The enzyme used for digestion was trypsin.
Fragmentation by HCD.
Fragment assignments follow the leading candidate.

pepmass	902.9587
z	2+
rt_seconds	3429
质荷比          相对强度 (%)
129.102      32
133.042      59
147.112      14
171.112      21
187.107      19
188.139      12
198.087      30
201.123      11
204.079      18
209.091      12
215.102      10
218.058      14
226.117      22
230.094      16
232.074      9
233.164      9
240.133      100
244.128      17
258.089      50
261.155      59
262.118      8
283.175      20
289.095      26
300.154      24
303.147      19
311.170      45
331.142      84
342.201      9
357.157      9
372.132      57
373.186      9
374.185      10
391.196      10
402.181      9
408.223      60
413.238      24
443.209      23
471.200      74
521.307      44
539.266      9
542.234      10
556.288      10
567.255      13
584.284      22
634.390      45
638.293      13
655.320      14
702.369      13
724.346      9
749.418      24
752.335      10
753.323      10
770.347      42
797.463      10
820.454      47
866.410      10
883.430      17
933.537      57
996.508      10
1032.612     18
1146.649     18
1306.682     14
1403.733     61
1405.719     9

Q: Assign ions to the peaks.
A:
- y1-H2O, 129.102
- Imm-C(cam), 133.042
- y1, 147.112
- b2, 171.112
- y2-NH3, 244.128
- y2, 261.155
- int(GC(+57.02)A), 289.095
- int(IAD), 300.154
- a3, 303.147
- b3, 331.142
- int(DIL), 342.201
- int(PC(+57.02)N), 372.132
- a4, 374.185
- y3-NH3, 391.196
- b4, 402.181
- y3, 408.223
- int(IADI), 413.238
- int(PC(+57.02)NV), 471.200
- y4, 521.307
- int(PC(+57.02)NVI), 584.284
- y5, 634.390
- int(PC(+57.02)NVIA), 655.320
- y12++, 702.369
- y6, 749.418
- y7, 820.454
- y8, 933.537
- y9, 1032.612
- y10, 1146.649
- y11, 1306.682
- y12, 1403.733

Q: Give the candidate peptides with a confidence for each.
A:
1. IGC(+57.02)APC(+57.02)NVIADILFNK - 0.99

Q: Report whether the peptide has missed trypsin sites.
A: No.

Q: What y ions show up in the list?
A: y1, y2, y3, y4, y5, y6, y7, y8, y9, y10, y11 and y12.